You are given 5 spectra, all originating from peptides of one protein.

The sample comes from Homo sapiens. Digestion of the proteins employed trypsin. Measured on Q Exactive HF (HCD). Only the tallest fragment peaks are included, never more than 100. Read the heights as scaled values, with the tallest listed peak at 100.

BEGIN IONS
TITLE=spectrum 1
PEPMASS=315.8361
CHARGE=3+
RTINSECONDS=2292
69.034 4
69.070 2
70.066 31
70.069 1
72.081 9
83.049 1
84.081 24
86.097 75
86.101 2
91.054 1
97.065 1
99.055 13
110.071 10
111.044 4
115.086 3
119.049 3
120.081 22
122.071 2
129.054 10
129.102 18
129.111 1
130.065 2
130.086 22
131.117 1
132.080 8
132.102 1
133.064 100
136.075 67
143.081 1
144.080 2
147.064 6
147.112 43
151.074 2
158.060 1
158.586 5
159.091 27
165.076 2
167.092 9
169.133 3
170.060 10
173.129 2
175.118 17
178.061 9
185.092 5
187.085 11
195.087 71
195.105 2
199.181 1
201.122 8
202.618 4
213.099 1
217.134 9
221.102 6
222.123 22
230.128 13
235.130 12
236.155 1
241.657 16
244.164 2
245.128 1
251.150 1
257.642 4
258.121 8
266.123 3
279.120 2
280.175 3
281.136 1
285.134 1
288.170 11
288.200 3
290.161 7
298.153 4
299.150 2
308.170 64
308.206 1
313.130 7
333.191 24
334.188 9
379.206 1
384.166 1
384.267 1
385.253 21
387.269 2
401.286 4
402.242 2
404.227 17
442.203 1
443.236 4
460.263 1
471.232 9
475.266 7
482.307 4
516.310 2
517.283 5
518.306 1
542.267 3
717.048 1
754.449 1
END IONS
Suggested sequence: GHLYAAWK
Posterior probability: 0.99
Fragment matches: 84.081 = immonium K-NH3 | 86.097 = immonium L/I | 110.071 = immonium H | 115.086 = AA-CO internal | 129.102 = y1-H2O | 130.086 = y1-NH3 | 136.075 = immonium Y | 143.081 = AA internal | 147.112 = y1 | 158.586 = y2-NH3++ | 159.091 = immonium W | 167.092 = a2 | 195.087 = b2 | 202.618 = y3++ | 230.128 = AW-CO internal | 251.150 = HL internal | 258.121 = AW internal | 280.175 = a3 | 290.161 = b3-H2O | 298.153 = b6-H2O++ | 308.170 = b3 | 333.191 = y2 | 404.227 = y3 | 443.236 = a4 | 471.232 = b4 | 475.266 = y4 | 542.267 = b5

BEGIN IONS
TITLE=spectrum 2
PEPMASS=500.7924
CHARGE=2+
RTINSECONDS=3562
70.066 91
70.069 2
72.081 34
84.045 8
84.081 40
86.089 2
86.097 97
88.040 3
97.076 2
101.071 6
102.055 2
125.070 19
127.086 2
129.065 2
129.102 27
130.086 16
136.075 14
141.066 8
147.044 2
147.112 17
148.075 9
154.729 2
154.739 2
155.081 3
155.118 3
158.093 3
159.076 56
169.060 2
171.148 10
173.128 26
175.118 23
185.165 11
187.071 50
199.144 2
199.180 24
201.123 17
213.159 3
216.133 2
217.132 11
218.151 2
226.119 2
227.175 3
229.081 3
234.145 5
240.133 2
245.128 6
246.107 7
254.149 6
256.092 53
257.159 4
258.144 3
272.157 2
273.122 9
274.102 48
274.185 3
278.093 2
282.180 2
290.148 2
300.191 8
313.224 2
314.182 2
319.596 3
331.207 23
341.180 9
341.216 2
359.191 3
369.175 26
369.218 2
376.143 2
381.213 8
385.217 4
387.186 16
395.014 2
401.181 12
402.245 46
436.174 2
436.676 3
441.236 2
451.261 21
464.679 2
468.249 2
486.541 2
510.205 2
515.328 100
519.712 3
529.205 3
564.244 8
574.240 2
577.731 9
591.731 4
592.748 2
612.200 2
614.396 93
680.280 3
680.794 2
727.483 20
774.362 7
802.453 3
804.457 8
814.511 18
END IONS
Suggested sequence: DASLVIAGVR
Posterior probability: 0.99
Fragment matches: 72.081 = immonium V | 86.097 = immonium L/I | 88.040 = a1 | 101.071 = AG-CO internal | 129.065 = AG internal | 158.093 = y1-NH3 | 159.076 = a2 | 169.060 = b2-H2O | 173.128 = SL-CO internal | 175.118 = y1 | 185.165 = LV-CO internal | 187.071 = b2 | 201.123 = SL internal | 213.159 = LV internal | 246.107 = a3 | 254.149 = ASL-H2O internal | 256.092 = b3-H2O | 257.159 = y2-NH3 | 272.157 = ASL internal | 274.102 = b3 | 274.185 = y2 | 282.180 = SLV-H2O internal | 300.191 = SLV internal | 314.182 = y3-NH3 | 331.207 = y3 | 341.216 = VIAG internal | 359.191 = a4 | 369.175 = b4-H2O | 385.217 = y4-NH3 | 387.186 = b4 | 402.245 = y4 | 515.328 = y5 | 614.396 = y6 | 727.483 = y7 | 814.511 = y8

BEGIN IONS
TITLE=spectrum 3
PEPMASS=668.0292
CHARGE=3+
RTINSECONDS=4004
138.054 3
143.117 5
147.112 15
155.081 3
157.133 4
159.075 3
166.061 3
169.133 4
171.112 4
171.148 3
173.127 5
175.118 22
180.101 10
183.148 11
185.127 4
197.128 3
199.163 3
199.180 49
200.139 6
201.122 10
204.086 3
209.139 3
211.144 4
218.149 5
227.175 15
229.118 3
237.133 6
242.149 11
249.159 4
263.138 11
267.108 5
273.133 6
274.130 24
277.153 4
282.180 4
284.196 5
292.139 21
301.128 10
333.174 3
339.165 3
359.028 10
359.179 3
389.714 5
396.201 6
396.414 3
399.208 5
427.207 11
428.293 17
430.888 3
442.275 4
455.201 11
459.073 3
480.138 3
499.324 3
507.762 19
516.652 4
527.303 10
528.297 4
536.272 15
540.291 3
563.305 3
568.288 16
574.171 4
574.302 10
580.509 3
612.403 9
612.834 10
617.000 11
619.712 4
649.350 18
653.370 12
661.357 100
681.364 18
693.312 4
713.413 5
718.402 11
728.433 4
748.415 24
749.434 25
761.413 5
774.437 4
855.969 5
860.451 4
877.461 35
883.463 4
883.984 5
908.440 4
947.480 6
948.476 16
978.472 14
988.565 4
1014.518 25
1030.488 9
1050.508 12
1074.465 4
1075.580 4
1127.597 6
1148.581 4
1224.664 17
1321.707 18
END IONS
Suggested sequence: GPHYLLPPIHEVIHSHR
Posterior probability: 0.99
Fragment matches: 155.081 = b2 | 175.118 = y1 | 183.148 = LP-CO internal | 199.180 = LL-CO internal | 201.122 = EV-CO internal | 211.144 = LP internal | 227.175 = LL internal | 229.118 = EV internal | 249.159 = YL-CO internal | 267.108 = HE internal | 273.133 = HY-CO internal | 274.130 = b3-H2O | 277.153 = YL internal | 292.139 = b3 | 301.128 = HY internal | 389.714 = b7++ | 399.208 = y3 | 427.207 = a4 | 455.201 = b4 | 507.762 = y8++ | 536.272 = y4 | 540.291 = a5 | 563.305 = b10++ | 568.288 = b5 | 612.834 = y10++ | 649.350 = y5 | 653.370 = a6 | 661.357 = y11++ | 681.364 = b6 | 748.415 = y6 | 774.437 = y13++ | 855.969 = y14++ | 877.461 = y7 | 988.565 = b9 | 1014.518 = y8 | 1127.597 = y9 | 1224.664 = y10 | 1321.707 = y11

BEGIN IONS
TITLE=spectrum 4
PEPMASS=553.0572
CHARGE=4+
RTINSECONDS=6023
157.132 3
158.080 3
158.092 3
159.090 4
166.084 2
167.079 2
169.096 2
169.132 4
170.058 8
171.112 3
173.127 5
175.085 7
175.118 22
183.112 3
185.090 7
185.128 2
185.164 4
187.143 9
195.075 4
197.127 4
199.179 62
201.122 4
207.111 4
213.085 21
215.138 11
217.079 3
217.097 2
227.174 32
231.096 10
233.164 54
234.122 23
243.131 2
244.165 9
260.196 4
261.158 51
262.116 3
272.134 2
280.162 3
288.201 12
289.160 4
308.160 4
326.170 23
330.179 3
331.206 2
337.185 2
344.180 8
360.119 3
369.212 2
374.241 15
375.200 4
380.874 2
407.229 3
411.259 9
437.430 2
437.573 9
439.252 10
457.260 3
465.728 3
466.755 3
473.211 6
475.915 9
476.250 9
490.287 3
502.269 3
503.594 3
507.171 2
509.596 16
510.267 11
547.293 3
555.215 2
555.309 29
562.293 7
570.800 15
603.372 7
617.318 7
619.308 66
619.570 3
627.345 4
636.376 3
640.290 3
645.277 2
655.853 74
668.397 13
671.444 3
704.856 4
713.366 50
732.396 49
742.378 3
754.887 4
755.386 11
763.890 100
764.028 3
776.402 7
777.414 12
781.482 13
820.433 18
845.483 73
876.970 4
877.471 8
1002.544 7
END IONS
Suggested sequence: ETLILITN(+0.98)GLHARGYGPLGGR
Posterior probability: 0.99
Fragment matches: 158.092 = y1-NH3 | 175.118 = y1 | 213.085 = b2-H2O | 231.096 = b2 | 272.134 = y3-NH3 | 289.160 = y3 | 326.170 = b3-H2O | 344.180 = b3 | 380.874 = y11+++ | 437.573 = y13+++ | 439.252 = b4-H2O | 457.260 = b4 | 466.755 = y9++ | 475.915 = y14+++ | 476.250 = y14+++ iso1 | 502.269 = y10++ | 509.596 = y15+++ | 547.293 = y16+++ | 562.293 = y11-NH3++ | 570.800 = y11++ | 627.345 = y12++ | 655.853 = y13++ | 704.856 = y14-NH3++ | 713.366 = y14++ | 754.887 = y15-H2O++ | 755.386 = y15-NH3++ | 763.890 = y15++ | 776.402 = y8 | 820.433 = y16++ | 876.970 = y17++

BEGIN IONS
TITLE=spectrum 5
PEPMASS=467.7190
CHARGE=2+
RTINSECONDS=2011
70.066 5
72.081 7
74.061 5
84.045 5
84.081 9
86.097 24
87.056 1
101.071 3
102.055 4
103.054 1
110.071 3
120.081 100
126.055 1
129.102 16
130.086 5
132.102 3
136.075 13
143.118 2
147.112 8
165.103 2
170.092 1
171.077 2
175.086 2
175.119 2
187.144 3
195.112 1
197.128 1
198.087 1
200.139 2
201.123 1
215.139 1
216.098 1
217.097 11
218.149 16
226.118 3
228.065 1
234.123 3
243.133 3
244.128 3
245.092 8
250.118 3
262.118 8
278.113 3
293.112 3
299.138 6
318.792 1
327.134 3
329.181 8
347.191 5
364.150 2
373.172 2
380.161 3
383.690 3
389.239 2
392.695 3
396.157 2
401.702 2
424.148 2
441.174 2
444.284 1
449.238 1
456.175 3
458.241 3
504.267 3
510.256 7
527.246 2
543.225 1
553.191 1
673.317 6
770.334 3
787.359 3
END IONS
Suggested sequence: FNYYEAK
Posterior probability: 0.99
Fragment matches: 84.045 = immonium E-H2O | 84.081 = immonium K-NH3 | 87.056 = immonium N | 102.055 = immonium E | 120.081 = immonium F | 129.102 = y1-H2O | 130.086 = y1-NH3 | 136.075 = immonium Y | 147.112 = y1 | 200.139 = y2-H2O | 201.123 = y2-NH3 | 218.149 = y2 | 234.123 = a2 | 245.092 = b2-NH3 | 250.118 = NY-CO internal | 262.118 = b2 | 278.113 = NY internal | 293.112 = YE internal | 299.138 = YY-CO internal | 327.134 = YY internal | 329.181 = y3-H2O | 347.191 = y3 | 364.150 = YEA internal | 441.174 = NYY internal | 456.175 = YYE internal | 510.256 = y4 | 673.317 = y5 | 770.334 = y6-NH3 | 787.359 = y6

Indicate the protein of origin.
Hyaluronan and proteoglycan link protein 2 (HAPLN2, Q9GZV7).

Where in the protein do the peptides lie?
GPHYLLPPIHEVIHSHR (33-49), ETLILITNGLHARGYGPLGGR (80-100), DASLVIAGVR (110-119), FNYYEAK (161-167), GHLYAAWK (276-283).

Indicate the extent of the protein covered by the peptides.
Of the 340 residues in the protein, the peptides cover 63, or 19%.